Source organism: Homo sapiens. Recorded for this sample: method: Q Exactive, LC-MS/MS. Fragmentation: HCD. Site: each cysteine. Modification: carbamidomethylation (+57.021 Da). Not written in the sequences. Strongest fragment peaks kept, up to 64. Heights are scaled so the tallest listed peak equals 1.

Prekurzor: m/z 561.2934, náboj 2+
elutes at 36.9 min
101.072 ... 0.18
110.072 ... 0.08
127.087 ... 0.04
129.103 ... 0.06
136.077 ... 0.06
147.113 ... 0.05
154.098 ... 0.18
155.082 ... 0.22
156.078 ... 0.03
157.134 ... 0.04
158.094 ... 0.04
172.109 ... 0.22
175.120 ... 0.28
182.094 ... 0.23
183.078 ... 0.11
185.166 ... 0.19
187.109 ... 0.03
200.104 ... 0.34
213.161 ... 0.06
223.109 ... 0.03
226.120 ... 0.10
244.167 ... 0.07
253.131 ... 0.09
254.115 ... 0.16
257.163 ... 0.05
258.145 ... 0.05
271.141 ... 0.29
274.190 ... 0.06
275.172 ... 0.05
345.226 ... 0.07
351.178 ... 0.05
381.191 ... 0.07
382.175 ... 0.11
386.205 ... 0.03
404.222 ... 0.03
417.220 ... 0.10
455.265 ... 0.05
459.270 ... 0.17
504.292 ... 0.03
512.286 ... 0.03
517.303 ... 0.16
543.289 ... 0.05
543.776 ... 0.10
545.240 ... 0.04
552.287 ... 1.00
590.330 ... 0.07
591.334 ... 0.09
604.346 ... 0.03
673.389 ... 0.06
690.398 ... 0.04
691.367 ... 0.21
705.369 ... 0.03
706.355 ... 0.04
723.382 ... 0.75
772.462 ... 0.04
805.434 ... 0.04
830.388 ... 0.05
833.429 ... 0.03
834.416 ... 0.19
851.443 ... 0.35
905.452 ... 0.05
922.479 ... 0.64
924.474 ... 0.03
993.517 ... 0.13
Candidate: QAAQYTNAVR
Match confidence: almost certain, 99%
PTMs: none; Elemental formula: C47H76N16O16; Calculated monoisotopic mass: 1120.5625 Da; Mass error: +8.7 ppm; Share of listed intensity explained: 72%; Backbone bonds with an ion: 8 of 9; Species: Homo sapiens; Measured neutral mass: 1120.572 Da; Residues whose order the peaks leave open: Y5-T6
Labelled peaks: 101.072 = a1, 136.077 = immonium Y, 158.094 = y1-NH3, 172.109 = a2, 175.120 = y1, 182.094 = b2-H2O, 183.078 = b2-NH3, 200.104 = b2, 253.131 = b3-H2O, 254.115 = b3-NH3, 257.163 = y2-NH3, 271.141 = b3, 274.190 = y2, 345.226 = y3, 381.191 = b4-H2O, 382.175 = b4-NH3, 386.205 = internal TNAV, 417.220 = y7-H2O^2+, 459.270 = y4, 543.289 = y5-NH3, 545.240 = b5-NH3, 552.287 = p-H2O^2+, 705.369 = y6-H2O, 706.355 = y6-NH3, 723.382 = y6, 830.388 = b8-H2O, 833.429 = y7-H2O, 834.416 = y7-NH3, 851.443 = y7, 905.452 = y8-NH3, 922.479 = y8, 993.517 = y9